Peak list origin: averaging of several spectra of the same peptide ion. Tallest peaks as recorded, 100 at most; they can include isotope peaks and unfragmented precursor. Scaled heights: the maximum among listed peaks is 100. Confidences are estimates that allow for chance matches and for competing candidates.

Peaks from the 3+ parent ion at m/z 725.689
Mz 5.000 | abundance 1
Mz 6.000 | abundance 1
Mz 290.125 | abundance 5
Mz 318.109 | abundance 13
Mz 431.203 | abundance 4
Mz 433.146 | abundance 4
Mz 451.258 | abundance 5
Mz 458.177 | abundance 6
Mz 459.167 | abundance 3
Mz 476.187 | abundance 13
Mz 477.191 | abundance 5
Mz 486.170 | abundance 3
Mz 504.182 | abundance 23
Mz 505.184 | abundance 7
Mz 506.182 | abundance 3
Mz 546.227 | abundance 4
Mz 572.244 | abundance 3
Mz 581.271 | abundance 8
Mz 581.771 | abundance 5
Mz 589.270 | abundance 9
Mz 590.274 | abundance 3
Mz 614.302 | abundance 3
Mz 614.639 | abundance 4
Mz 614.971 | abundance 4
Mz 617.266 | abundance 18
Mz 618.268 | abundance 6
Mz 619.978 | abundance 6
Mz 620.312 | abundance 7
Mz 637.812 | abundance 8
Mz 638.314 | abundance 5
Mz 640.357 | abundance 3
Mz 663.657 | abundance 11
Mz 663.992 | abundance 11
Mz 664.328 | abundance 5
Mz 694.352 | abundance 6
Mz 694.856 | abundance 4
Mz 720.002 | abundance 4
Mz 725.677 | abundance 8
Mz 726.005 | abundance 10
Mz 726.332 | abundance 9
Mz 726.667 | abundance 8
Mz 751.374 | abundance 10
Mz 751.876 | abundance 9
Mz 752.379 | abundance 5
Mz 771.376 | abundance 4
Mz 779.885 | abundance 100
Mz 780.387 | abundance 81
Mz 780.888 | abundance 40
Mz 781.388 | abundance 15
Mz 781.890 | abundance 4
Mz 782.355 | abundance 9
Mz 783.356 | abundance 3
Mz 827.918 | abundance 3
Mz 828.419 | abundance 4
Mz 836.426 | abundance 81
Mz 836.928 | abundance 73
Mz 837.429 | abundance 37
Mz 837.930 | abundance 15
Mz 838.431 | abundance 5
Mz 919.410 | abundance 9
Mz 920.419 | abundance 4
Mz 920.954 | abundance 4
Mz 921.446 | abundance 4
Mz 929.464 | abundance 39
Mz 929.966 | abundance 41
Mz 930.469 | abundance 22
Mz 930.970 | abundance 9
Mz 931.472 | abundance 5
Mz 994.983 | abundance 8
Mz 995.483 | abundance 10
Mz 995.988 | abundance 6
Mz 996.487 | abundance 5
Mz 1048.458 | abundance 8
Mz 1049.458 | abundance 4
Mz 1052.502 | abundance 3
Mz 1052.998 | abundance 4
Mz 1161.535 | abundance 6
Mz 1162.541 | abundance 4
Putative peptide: ADMWLGNLLLEHSEDIYR [0.99]
Modified residues: none; Molecular formula: C97H147N25O30S
Peaks accounted for: [(318.109, "b3"), (431.203, "MWL internal"), (433.146, "DMW internal"), (451.258, "y3"), (476.187, "a4"), (477.191, "a4 13C"), (486.170, "b4-H2O"), (504.182, "b4"), (505.184, "b4 13C"), (506.182, "b4 13C2"), (546.227, "DMWL internal"), (581.271, "y9^2"), (581.771, "y9^2 13C"), (589.270, "a5"), (590.274, "a5 13C"), (617.266, "b5"), (618.268, "b5 13C"), (619.978, "y15^3"), (620.312, "y15^3 13C"), (637.812, "y10^2"), (638.314, "y10^2 13C"), (663.657, "y16^3"), (663.992, "y16^3 13C"), (664.328, "y16^3 13C2"), (694.352, "y11^2"), (694.856, "y11^2 13C"), (720.002, "parent-NH3^3"), (725.677, "parent^3"), (726.005, "parent^3 13C"), (726.332, "parent^3 13C2"), (726.667, "parent^3 13C3"), (751.374, "y12^2"), (751.876, "y12^2 13C"), (752.379, "y12^2 13C2"), (771.376, "y13-NH3^2"), (779.885, "y13^2"), (780.387, "y13^2 13C"), (780.888, "y13^2 13C2"), (781.388, "y13^2 13C3"), (782.355, "y6"), (783.356, "y6 13C"), (827.918, "y14-NH3^2"), (828.419, "y14-NH3^2 13C"), (836.426, "y14^2"), (836.928, "y14^2 13C"), (837.429, "y14^2 13C2"), (837.930, "y14^2 13C3"), (919.410, "y7"), (920.419, "y7 13C"), (920.954, "y15-NH3^2"), (921.446, "y15-NH3^2 13C"), (929.464, "y15^2"), (929.966, "y15^2 13C"), (930.469, "y15^2 13C2"), (930.970, "y15^2 13C3"), (994.983, "y16^2"), (995.483, "y16^2 13C"), (995.988, "y16^2 13C2"), (996.487, "y16^2 13C3"), (1048.458, "y8"), (1049.458, "y8 13C"), (1052.502, "y17^2"), (1052.998, "y17^2 13C"), (1161.535, "y9"), (1162.541, "y9 13C")]

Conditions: The biological source of the sample is Zea mays. Method used for fragmentation: CID.